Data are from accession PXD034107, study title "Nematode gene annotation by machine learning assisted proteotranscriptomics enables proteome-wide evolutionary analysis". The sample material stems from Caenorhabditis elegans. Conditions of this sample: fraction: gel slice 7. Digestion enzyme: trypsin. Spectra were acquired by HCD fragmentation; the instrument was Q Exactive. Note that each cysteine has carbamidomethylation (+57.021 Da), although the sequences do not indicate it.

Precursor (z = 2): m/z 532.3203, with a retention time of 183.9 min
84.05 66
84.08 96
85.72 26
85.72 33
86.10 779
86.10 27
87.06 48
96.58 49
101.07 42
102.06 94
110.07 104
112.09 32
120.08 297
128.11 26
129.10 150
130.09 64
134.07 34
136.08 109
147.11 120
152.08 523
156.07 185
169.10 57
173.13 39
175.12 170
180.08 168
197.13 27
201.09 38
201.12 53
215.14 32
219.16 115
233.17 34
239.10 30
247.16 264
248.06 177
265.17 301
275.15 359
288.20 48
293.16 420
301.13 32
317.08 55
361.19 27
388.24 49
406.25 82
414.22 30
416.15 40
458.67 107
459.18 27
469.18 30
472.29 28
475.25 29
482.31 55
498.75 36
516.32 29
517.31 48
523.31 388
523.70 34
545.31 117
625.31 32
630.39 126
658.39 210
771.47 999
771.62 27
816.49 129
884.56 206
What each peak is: 84.05 Imm-E-H2O, 86.10 Imm-L/I, 102.06 Imm-E, 110.07 Imm-H, 112.09 Imm-R-NH3, 152.08 a1, 175.12 y1, 180.08 b1, 265.17 a2, 275.15 b2-H2O, 293.16 b2, 361.19 y3, 388.24 b3-H2O, 406.25 b3, 523.31 precursor-H2O(2+), 545.31 y5, 658.39 y6, 771.47 y7, 884.56 y8
Rank 1: [+42.0106]-HILLALGER (0.75)